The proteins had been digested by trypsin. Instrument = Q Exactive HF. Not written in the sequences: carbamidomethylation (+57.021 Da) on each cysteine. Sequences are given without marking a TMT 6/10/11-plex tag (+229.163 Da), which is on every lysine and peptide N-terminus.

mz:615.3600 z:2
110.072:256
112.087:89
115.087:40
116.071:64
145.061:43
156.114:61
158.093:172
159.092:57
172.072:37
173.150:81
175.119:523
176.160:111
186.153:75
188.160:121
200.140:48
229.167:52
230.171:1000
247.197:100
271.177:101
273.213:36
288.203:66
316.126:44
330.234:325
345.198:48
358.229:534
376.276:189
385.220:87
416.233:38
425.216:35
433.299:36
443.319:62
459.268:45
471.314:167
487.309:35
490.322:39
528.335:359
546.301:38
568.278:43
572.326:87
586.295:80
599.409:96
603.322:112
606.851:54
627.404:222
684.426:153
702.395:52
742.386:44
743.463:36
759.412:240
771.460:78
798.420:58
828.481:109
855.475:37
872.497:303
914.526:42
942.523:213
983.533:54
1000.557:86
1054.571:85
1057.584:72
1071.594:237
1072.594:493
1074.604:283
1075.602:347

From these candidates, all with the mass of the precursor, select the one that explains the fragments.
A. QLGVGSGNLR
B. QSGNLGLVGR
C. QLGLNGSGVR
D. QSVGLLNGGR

Which one? A, QLGVGSGNLR.

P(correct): 90%
Ions assigned: 230.171 -> tag ion; 358.229 -> b(1); 175.119 -> y(1); 528.335 -> b(3); 330.234 -> a(1); 872.497 -> y(9); 759.412 -> y(8); 627.404 -> b(4); 942.523 -> b(8); 158.093 -> y(1)-17; 471.314 -> b(2); 684.426 -> b(5); 603.322 -> y(6); 828.481 -> b(7); 271.177 -> y(2)-17; 599.409 -> a(4); 112.087 -> Imm-R-17; 385.220 -> y(3)-17; 586.295 -> y(6)-17; 771.460 -> b(6); 288.203 -> y(2); 443.319 -> a(2); 606.851 -> prec-17^2; 702.395 -> y(7); 459.268 -> y(4); 742.386 -> y(8)-17; 316.126 -> int GSGN; 145.061 -> int GS; 914.526 -> a(8); 546.301 -> y(5); 172.072 -> int GN; 855.475 -> y(9)-17; 743.463 -> a(6)